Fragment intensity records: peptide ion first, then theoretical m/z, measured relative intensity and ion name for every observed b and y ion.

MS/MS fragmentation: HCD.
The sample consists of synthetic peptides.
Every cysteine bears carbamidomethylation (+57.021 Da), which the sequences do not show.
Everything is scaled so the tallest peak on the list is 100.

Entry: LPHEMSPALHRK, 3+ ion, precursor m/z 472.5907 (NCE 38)
147.113 <6> y1, 211.144 <9> b2, 220.640 <26> y3^2, 277.182 <14> y4^2, 303.214 <19> y2, 312.701 <4> y5^2, 348.163 <1> b6^2, 348.203 <8> b3, 361.227 <38> y6^2, 396.689 <2> b7^2,
404.743 <13> y7^2, 440.273 <100> y3, 470.263 <6> y8^2, 477.246 <8> b4, 534.785 <13> y9^2, 553.357 <81> y4, 603.314 <22> y10^2, 608.286 <6> b5, 624.394 <54> y5, 651.840 <2> y11^2,
695.318 <14> b6, 721.447 <50> y6, 808.479 <25> y7, 863.408 <3> b8, 939.519 <30> y8, 1068.562 <21> y9, 1205.621 <1> y10

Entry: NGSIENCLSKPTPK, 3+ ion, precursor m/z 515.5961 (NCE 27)
147.113 <2> y1, 172.072 <19> b2, 244.166 <10> y2, 259.104 <7> b3, 329.200 <2> y6^2, 345.213 <1> y3, 385.742 <1> y7^2, 442.266 <8> y4, 465.758 <4> y8^2, 501.230 <1> b5,
522.779 <35> y9^2, 570.361 <3> y5, 587.300 <100> y10^2, 643.842 <73> y11^2, 657.393 <10> y6, 687.358 <45> y12^2, 715.869 <46> y13^2, 770.477 <4> y7, 930.508 <3> y8, 1044.551 <4> y9,
1173.593 <2> y10

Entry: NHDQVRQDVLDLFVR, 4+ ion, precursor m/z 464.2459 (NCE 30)
175.119 <15> y1, 211.132 <2> y3^2, 252.109 <14> b2, 267.674 <3> y4^2, 274.187 <24> y2, 367.136 <3> b3, 375.686 <1> b6^2, 421.256 <49> y3, 439.715 <3> b7^2, 495.195 <3> b4,
497.228 <100> b8^2, 534.340 <26> y4, 546.763 <53> b9^2, 594.263 <1> b5, 603.305 <6> b10^2, 649.367 <44> y5, 660.818 <30> b11^2, 750.364 <1> b6, 762.451 <5> y6, 993.450 <2> b8

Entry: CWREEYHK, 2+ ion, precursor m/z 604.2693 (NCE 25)
147.113 <60> y1, 284.172 <14> y2, 447.235 <12> y3, 531.217 <100> b7^2, 761.304 <49> b5, 924.367 <82> b6, 1061.426 <79> b7

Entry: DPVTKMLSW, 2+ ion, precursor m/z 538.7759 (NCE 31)
205.097 <83> y1, 213.087 <55> b2, 292.129 <87> y2, 312.155 <37> b3, 393.215 <1> b7^2, 405.213 <4> y3, 413.203 <19> b4, 432.736 <1> y7^2, 481.262 <46> y8^2, 536.254 <7> y4,
541.298 <8> b5, 664.349 <30> y5, 672.339 <24> b6, 765.396 <100> y6, 785.423 <26> b7, 864.465 <41> y7, 872.455 <21> b8, 961.518 <1> y8